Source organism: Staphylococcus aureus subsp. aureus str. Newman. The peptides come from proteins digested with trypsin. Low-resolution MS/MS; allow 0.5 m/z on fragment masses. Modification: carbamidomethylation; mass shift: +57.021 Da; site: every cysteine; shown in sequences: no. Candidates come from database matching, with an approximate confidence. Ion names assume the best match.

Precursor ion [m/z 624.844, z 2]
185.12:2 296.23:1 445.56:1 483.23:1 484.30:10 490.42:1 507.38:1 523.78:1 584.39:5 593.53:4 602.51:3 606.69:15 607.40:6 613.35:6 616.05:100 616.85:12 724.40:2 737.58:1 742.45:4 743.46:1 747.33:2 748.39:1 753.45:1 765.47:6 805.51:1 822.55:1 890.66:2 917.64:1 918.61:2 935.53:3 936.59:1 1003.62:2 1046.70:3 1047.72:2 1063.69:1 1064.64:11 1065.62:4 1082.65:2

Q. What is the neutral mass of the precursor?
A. 1247.673 Da, from (m/z − 1.00728) × 2.

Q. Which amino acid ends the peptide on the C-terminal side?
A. Arginine, R.

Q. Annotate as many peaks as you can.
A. 185.12 y1; 484.30 y4; 613.35 y5; 742.45 y6; 507.38 b4; 765.47 b6; 935.53 b8; 1064.64 b9; 1003.62 y8-H2O; 747.33 b6-H2O; 1046.70 b9-H2O; 616.05 prec-H2O(2+); 743.46 y6 M+1; 936.59 b8 M+1; 1065.62 b9 M+1

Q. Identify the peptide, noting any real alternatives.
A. QVIR(+10)EEGLER(+10) 0.99

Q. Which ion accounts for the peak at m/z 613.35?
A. m/z 613.35 is y5: the last 5 residues (EGLER), charge 1+.